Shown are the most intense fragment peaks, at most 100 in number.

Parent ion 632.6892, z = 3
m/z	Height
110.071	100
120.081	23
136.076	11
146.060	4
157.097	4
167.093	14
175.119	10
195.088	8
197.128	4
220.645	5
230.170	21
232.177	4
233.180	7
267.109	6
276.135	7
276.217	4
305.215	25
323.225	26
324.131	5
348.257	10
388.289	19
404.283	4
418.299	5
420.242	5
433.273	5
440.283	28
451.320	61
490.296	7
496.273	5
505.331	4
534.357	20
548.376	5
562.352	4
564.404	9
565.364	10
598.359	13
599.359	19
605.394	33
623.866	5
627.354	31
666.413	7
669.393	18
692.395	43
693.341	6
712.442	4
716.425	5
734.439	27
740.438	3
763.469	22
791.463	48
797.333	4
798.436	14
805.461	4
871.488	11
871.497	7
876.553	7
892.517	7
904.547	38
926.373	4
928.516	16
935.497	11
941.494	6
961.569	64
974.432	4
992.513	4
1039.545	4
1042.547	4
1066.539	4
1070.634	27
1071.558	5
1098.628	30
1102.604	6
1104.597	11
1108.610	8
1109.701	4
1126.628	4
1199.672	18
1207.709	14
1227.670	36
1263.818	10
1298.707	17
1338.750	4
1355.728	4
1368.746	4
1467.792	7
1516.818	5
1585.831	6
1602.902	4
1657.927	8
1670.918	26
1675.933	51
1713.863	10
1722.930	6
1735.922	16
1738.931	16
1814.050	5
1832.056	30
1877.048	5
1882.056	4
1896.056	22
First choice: not identified
Measured neutral mass: 1895.046 Da

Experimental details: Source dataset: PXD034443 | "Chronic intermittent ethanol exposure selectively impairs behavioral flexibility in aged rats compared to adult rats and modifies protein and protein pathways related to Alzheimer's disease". organism=Rattus norvegicus. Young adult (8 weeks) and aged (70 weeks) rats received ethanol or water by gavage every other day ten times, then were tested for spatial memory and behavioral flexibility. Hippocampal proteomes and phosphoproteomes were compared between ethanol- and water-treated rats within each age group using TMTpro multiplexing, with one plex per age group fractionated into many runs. Conditions of this sample: material: hippocampus; time: young adult (8 weeks old at start); tmt mix: ethanol gavage and water gavage rats; fraction: 12. Protease for the digest: trypsin. Run on Q Exactive HF.